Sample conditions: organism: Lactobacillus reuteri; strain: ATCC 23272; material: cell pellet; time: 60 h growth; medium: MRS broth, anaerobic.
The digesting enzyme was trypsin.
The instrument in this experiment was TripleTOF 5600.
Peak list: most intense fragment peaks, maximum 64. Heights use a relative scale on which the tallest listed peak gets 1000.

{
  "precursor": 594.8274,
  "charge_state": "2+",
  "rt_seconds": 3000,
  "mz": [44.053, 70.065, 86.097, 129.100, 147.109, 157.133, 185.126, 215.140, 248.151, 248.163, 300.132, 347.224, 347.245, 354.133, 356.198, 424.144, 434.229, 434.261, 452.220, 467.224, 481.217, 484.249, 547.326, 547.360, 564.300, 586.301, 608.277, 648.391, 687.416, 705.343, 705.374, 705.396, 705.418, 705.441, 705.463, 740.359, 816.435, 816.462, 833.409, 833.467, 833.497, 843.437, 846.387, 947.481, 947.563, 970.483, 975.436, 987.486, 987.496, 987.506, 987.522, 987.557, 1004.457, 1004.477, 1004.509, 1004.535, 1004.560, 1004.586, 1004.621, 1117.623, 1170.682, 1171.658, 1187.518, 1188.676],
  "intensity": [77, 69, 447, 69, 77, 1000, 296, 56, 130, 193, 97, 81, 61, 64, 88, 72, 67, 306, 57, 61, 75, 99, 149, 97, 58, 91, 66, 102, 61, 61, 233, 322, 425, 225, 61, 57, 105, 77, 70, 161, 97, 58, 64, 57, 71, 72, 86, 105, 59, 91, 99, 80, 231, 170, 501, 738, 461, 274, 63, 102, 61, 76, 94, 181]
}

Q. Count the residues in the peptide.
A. Length: 12 residues.

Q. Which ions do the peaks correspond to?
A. 147.109: y1+, 248.163: y2+, 347.224: y3+, 434.261: y4+, 547.360: y5+, 648.391: y6+, 705.418: y7+, 833.467: y8+, 947.481: y9+, 1004.535: y10+, 1117.623: y11+, 185.126: b2+, 356.198: b4+, 484.249: b5+, 129.100: y1-H2O+, 687.416: y7-H2O+, 816.435: y8-NH3+, 987.506: y10-NH3+, 467.224: b5-NH3+, 157.133: a2+, 586.301: parent-NH3++, 215.140: TL internal, 300.132: GNQ internal, 86.097: Imm-L/I

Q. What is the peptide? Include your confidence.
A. AIGNQGTLSVTK (99%)